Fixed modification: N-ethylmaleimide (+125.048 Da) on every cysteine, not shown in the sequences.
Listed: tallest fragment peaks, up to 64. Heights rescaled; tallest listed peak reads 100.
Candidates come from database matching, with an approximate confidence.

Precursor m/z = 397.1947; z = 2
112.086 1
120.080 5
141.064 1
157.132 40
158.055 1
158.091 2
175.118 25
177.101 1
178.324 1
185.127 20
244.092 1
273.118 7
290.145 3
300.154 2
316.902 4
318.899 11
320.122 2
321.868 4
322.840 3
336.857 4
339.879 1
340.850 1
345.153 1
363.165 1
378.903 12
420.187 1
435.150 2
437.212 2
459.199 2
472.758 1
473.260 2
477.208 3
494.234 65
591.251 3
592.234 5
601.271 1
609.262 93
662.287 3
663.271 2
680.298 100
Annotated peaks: {"175.12": "y1 +R", "290.15": "y2 +D", "437.21": "y3 +F", "494.23": "y4 +G", "609.26": "y5 +D", "680.30": "y6 +A", "185.13": "b2 +IA", "300.15": "b3 +D", "158.09": "y1-NH3", "273.12": "y2-NH3", "420.19": "y3-NH3", "477.21": "y4-NH3", "591.25": "y5-H2O", "592.23": "y5-NH3", "662.29": "y6-H2O", "663.27": "y6-NH3", "157.13": "a2", "244.09": "internal ADG", "320.12": "internal DGF", "435.15": "internal DGFD", "112.09": "immonium R-NH3", "120.08": "immonium F"}
Leading candidate: IADGFDR
Assignment confidence: 99%
Elemental formula: C34H52N10O12
Precursor mass error: -2.2 ppm
Bonds covered: 6 of 6
Observed mass: 792.375 Da
Order taken from the database: none

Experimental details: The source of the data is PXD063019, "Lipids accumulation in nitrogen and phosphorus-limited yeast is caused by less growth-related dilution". Species listed for the study: Yarrowia lipolytica and Rhodotorula toruloides. Sample details: strain: IFO0880; material: cells; method: label-free data-dependent acquisition, Orbitrap Fusion Lumos. Cleavage enzyme: trypsin. Fragmentation technique: HCD.